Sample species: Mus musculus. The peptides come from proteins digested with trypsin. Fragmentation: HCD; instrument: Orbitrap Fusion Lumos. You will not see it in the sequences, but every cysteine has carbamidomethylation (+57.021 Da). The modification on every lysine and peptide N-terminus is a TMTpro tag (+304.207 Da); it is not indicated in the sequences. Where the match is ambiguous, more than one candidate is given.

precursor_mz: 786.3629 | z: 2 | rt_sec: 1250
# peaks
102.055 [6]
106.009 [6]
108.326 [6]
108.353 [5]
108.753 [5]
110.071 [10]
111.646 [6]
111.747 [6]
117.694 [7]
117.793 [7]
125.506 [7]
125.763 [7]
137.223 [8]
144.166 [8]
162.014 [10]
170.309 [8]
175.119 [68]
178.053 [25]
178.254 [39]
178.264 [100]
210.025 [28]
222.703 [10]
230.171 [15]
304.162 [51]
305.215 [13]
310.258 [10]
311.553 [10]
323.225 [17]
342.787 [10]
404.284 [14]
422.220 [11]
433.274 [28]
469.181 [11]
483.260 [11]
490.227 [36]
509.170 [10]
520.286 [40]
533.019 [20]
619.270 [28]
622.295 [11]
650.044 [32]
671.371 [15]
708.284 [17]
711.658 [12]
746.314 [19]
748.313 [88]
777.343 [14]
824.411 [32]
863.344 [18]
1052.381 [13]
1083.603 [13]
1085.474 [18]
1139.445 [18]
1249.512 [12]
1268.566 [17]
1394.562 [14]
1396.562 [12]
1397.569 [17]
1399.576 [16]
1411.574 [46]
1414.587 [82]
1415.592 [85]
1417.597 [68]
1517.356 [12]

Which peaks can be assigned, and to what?
y1 +R (175.119), y2 +E (304.162), y4 +GE (490.227), y5 +E (619.270), y6 +E (748.313), y7 +D (863.344), y9 +FE (1139.445), b1 +Q (433.274), b4 +FED (824.411), b8 (1268.566), E immonium (102.055), whole tag (305.215)

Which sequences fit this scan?
QFEDEEGEER
Chance of being right: 0.99
Could also be: none